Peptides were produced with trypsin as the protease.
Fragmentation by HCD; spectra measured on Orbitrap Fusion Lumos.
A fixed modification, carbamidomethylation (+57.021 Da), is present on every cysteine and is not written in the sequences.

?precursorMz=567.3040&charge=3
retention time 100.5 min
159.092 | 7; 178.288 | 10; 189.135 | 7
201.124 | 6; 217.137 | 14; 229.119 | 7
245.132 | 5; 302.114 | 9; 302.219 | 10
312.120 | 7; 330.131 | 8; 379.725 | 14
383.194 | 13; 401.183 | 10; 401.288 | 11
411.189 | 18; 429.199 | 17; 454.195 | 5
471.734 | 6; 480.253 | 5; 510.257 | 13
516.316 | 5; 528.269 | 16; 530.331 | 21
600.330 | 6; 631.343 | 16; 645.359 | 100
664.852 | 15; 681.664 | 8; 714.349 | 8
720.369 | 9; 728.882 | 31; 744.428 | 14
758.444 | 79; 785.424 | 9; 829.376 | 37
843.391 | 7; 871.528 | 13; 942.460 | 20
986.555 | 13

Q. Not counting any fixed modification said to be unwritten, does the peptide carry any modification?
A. Yes. What should be reported: methylation on R14.

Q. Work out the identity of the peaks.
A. y1 at 189.135, y2 at 302.219, y3 at 401.288, y4 at 530.331, y5 at 645.359, y6 at 758.444, y6^2+ at 379.725, y7 at 871.528, y8 at 986.555, b3 at 330.131, b4 at 429.199, b5 at 528.269, b6 at 714.349, b7 at 829.376, b8 at 942.460, b3-H2O at 312.120, b4-H2O at 411.189, b5-H2O at 510.257, int DI-CO at 201.124, int DI at 229.119, int WD at 302.114, int VWD at 401.183, immonium W at 159.092

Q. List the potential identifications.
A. EEAVVWDILDEVIR[Methyl]
Assignment confidence: 90%

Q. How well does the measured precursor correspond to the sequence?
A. The mass error is +4.3 ppm, as the calculated m/z is 567.3016.

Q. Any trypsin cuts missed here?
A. No, none.

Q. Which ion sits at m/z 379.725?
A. The peak at m/z 379.725 is assigned to y6^2+, which represents the last 6 residues (LDEVIR), charge 2+.

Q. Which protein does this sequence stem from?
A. DNA-directed RNA polymerase subunit beta' (rpoC, P0A8T8), residues 404 to 417.